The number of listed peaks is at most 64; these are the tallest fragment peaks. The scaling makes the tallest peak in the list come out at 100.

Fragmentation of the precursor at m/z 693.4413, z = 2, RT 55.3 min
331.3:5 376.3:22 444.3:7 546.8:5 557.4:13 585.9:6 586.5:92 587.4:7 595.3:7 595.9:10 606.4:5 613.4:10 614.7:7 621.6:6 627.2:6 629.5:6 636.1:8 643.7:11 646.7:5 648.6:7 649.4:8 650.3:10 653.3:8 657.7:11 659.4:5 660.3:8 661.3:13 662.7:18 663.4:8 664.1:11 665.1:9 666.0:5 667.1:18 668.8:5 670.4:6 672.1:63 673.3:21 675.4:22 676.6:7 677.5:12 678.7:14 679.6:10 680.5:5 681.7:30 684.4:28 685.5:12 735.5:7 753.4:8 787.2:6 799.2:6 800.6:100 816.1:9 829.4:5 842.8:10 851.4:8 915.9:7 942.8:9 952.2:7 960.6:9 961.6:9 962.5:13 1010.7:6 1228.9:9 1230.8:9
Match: (+229.16)-TILQDPIK(+229.16)
Confidence in the match: 98%
PTMs: a TMT 6/10/11-plex tag on the N-terminus and a TMT 6/10/11-plex tag on K8
Elemental formula: C58[13C]8H114N12[15N]2O17
Theoretical neutral mass: 1384.8695 Da
Error: -1.1 ppm
Source protein: Mis18-binding protein 1 (Mis18bp1, Q80WQ8)
Location: 289-296
Observed mass: 1384.868 Da
Peak annotations:
331.3 → b1
376.3 → y1
444.3 → b2
557.4 → b3
586.5 → y3
587.4 → y3 isotope
800.6 → b5
829.4 → y5
1010.7 → b7

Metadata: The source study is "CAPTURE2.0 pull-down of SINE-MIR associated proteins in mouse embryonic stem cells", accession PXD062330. The sample material stems from Mus musculus. Recorded for this sample: strain: embryonic stem cells; material: cells; extract: CAPTURE2.0 biotin pull-down (biotinylated dCas9 with MIR-targeting sgRNAs). Digestion enzyme: trypsin. For these measurements the instrument was Orbitrap Eclipse and fragmentation was done by CID. The fragment scans are low resolution (about ±0.5 m/z).